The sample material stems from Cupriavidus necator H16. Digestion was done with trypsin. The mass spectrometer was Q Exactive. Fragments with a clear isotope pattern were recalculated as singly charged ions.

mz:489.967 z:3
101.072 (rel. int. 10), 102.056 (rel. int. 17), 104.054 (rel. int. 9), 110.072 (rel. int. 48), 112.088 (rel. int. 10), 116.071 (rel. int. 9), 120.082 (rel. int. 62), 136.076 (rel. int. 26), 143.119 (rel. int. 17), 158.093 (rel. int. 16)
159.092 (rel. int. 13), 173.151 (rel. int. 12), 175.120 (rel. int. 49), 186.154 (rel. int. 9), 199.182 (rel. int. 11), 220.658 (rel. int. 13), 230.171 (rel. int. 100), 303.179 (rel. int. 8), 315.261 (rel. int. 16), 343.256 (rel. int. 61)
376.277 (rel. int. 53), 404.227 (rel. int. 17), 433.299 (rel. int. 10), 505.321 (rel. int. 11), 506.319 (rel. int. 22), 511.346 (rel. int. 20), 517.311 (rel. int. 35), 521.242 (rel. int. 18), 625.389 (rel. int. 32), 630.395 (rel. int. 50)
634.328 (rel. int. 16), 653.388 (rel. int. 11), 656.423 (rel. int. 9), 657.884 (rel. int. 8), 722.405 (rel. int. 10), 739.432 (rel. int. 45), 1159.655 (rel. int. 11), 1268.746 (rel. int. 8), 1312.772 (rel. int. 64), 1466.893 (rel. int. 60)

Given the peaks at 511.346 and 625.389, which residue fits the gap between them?
The separation is 114.043, consistent with asparagine (N) at residue mass 114.043.

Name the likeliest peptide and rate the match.
[TMT6plex]-LPANNVLLTGAR (99%)

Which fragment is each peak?
112.088: Imm-R-NH3; 158.093: y1-NH3; 175.120: y1; 230.171: whole tag; 303.179: y3; 315.261: a1; 343.256: b1; 404.227: y4; 511.346: b3; 517.311: y5; 625.389: b4; 630.395: y6; 722.405: b5-NH3; 739.432: b5

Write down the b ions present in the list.
b1, b3, b4 and b5.

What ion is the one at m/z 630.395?
That's y6 at m/z 630.395, in other words the last 6 residues (LLTGAR), charge 1+.